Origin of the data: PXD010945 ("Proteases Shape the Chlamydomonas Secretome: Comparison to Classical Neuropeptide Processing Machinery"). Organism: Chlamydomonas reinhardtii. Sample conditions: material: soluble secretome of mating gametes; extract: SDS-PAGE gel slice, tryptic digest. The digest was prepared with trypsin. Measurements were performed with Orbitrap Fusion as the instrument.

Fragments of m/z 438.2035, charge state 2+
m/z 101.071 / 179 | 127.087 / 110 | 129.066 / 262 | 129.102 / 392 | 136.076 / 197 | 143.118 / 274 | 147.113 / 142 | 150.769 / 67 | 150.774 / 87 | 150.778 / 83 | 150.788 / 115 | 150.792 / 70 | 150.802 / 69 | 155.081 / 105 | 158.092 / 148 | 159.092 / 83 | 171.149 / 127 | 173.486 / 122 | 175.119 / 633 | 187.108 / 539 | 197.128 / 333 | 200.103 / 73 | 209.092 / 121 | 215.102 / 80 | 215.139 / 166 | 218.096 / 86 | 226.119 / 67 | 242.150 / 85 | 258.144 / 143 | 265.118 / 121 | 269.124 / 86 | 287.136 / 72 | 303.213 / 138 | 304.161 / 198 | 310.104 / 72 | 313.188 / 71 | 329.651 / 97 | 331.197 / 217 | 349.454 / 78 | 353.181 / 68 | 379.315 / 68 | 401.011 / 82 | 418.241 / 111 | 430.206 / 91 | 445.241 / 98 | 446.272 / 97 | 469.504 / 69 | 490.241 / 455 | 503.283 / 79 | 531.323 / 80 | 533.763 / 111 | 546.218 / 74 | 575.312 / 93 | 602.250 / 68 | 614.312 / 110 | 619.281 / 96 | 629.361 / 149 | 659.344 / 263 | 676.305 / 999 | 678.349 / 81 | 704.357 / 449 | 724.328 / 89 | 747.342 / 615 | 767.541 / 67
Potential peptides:
1. GAAGEWER (99%)
Mods: none
Elemental formula: C37H54N12O13
Monoisotopic mass: 874.3933 Da
Matched intensity: 37%
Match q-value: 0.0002
From protein: Uncharacterized protein (CHLRE_12g542300v5, A0A2K3D6U6)
Location: 118-125
Protein's organism: Chlamydomonas reinhardtii
Observed mass: 874.392 Da
Order not fixed by the main ion series: G1-A2
Ions assigned: a2 (101.07); b2 (129.07); y1-NH3 (158.09); W immonium (159.09); y1 (175.12); b3 (200.10); y2-NH3 (287.14); y2 (304.16); y5-H2O 2+ (329.65); y3 (490.24); y4 (619.28); y5 (676.31); y6 (747.34)